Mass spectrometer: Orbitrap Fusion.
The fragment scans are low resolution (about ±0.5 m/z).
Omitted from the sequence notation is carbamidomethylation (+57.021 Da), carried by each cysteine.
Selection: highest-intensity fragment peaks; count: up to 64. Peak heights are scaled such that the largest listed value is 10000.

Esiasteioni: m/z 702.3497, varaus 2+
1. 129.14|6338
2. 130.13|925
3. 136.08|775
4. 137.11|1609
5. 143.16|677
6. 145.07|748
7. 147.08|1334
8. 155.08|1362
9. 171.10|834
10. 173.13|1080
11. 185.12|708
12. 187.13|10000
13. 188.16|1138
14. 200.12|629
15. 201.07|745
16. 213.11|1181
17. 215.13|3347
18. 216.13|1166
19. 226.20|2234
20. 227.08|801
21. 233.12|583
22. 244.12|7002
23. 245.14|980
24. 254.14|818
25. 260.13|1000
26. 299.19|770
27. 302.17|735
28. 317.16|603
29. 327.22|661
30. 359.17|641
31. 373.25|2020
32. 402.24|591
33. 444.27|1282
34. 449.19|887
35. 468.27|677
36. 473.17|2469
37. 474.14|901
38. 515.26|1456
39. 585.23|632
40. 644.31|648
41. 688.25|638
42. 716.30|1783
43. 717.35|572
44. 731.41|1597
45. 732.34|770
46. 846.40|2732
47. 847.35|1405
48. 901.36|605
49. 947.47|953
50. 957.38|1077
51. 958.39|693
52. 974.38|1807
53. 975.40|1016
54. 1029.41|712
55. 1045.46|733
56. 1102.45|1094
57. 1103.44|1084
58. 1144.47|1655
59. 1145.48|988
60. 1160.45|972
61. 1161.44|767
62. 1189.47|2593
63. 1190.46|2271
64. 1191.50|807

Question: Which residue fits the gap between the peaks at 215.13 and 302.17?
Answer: The spacing comes out at 87.04. That corresponds to serine (S), residue mass 87.03.

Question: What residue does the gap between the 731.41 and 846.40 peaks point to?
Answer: The match is aspartate (D): gap 114.99, residue mass 115.03.

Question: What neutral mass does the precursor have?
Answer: Take the m/z, subtract 1.00728, multiply what remains by 2, and you get 1402.685 Da.

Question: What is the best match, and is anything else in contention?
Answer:
- TLSGAQDSEAAFAK[Label:13C(6)15N(2)] - 99%

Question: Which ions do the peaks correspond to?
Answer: a2 at 187.13, b2 at 215.13, y8 at 846.40, y12 at 1189.47, y12 13C at 1190.46, y2 at 226.20, y3 at 373.25, y9 at 974.38, y1-H2O at 137.11, y7 at 731.41, y5 at 515.26, y8 13C at 847.35, y1 at 155.08, y4 at 444.27, y11 at 1102.45, y9-NH3 at 957.38, y9 13C at 975.40, b12-H2O at 1160.45, b3 at 302.17, y10 at 1045.46, y9-NH3 13C at 958.39, y6 at 644.31, b4 at 359.17, a5 at 402.24

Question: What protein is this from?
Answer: Telomeric repeat-binding factor 2 (TERF2, Q15554), residues 336 to 349.

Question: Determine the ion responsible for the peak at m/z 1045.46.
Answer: That peak, m/z 1045.46, is y10: the last 10 residues (AQDSEAAFAK), charge 1+.